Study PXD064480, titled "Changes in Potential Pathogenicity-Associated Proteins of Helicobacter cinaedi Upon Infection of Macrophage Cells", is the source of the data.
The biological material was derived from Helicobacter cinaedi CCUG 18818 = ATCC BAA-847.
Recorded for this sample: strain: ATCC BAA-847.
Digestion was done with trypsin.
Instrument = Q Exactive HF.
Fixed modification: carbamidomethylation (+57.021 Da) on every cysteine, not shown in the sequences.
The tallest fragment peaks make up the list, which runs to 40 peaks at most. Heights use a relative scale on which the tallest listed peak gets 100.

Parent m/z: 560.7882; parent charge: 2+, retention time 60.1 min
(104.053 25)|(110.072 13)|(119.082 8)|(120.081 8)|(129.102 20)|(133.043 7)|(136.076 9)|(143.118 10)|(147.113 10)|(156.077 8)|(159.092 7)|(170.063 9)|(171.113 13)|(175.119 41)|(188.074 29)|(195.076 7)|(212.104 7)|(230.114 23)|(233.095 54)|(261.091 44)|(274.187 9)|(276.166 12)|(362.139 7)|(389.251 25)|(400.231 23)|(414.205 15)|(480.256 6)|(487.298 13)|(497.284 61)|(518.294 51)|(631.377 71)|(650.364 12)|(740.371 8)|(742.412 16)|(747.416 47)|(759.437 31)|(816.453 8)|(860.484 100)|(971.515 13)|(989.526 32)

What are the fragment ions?
m/z 860.484: y7+
m/z 631.377: y5+
m/z 233.095: a2+
m/z 518.294: y4+
m/z 261.091: b2+
m/z 175.119: y1+
m/z 989.526: y8+
m/z 759.437: y6+
m/z 104.053: immonium M
m/z 389.251: y3+
m/z 230.114: int. TQ
m/z 742.412: y6-NH3+
m/z 971.515: y8-H2O+
m/z 276.166: y2+
m/z 212.104: int. TQ-H2O
m/z 362.139: b3+

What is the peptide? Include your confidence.
METQIELTR
Match confidence: 99%

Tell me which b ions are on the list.
b2 and b3.

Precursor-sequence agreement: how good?
Error in ppm: +2.2 (calculated m/z 560.7870).

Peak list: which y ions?
y1, y2, y3, y4, y5, y6, y7 and y8.